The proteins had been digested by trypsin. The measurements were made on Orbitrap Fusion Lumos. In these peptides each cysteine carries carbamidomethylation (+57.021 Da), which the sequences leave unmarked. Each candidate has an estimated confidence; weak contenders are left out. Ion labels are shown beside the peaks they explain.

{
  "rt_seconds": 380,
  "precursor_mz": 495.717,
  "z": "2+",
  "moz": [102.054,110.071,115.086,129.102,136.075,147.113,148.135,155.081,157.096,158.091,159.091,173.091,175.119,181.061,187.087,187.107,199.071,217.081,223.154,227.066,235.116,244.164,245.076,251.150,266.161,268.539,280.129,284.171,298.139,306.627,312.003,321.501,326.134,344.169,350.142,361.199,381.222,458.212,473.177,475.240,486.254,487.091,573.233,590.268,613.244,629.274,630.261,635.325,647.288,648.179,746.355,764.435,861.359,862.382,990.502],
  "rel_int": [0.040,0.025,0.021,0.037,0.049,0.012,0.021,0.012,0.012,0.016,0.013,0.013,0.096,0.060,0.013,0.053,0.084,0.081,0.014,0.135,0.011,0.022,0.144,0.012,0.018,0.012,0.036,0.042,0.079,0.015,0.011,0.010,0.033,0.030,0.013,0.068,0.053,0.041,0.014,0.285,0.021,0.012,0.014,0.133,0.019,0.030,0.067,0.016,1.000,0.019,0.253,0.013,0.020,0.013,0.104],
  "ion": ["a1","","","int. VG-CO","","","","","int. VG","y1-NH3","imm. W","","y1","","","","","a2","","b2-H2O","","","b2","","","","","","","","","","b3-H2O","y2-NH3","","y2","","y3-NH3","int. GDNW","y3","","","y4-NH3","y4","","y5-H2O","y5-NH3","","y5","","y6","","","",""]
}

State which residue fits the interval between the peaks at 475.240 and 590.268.
That is a gap of 115.028, so it matches aspartate (D) (residue mass 115.027).

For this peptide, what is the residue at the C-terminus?
Arginine, i.e. R.

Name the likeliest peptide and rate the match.
EDVGDNWR 0.99

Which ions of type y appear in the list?
y1, y2, y3, y4, y5 and y6.